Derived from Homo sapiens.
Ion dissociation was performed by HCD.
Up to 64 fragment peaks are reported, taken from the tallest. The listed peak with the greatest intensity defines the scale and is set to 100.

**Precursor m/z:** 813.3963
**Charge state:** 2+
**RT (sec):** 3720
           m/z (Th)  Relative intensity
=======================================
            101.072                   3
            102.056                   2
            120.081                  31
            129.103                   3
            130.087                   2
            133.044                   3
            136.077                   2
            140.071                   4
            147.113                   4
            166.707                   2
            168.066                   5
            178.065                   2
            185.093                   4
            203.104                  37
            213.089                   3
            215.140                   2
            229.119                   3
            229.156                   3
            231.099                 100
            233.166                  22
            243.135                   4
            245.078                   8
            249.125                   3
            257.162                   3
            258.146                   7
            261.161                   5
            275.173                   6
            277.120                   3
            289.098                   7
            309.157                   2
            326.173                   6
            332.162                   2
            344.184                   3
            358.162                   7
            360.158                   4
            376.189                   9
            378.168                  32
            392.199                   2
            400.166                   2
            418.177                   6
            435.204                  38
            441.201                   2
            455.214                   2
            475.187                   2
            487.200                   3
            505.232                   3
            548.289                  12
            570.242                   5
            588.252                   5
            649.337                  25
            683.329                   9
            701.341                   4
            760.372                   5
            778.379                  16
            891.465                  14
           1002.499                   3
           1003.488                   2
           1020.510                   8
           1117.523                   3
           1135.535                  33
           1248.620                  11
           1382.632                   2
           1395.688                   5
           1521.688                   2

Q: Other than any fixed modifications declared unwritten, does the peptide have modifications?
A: Yes (carbamidomethylation on C11).

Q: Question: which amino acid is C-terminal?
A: Lysine (K).

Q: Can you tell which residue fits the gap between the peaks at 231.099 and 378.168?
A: They sit 147.069 apart, and that matches phenylalanine (F) (residue mass 147.068).

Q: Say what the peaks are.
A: 101.072 is immonium Q, 102.056 is immonium E, 120.081 is immonium F, 129.103 is y1-18, 130.087 is y1-17, 133.044 is immonium C(cam), 147.113 is y1, 203.104 is a2, 213.089 is b2-18, 215.140 is int TL, 229.119 is int ID, 231.099 is b2, 233.166 is int FI-28, 243.135 is int EL, 245.078 is int DE, 249.125 is int EF-28, 257.162 is y2-18, 258.146 is y2-17, 261.161 is int FI, 275.173 is y2, 277.120 is int EF, 289.098 is int C(cam)Q, 326.173 is int LET-18, 344.184 is int LET, 358.162 is int IDE, 360.158 is b3-18, 376.189 is int FID, 378.168 is b3, 418.177 is y3-17, 435.204 is y3, 505.232 is int EFID, 548.289 is y4, 649.337 is y5, 760.372 is y6-18, 778.379 is y6, 891.465 is y7, 1002.499 is y8-18, 1003.488 is y8-17, 1020.510 is y8, 1117.523 is y9-18, 1135.535 is y9, 1248.620 is y10, 1395.688 is y11

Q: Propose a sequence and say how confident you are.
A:
1. TEFIDELETLC(cam)QK, confident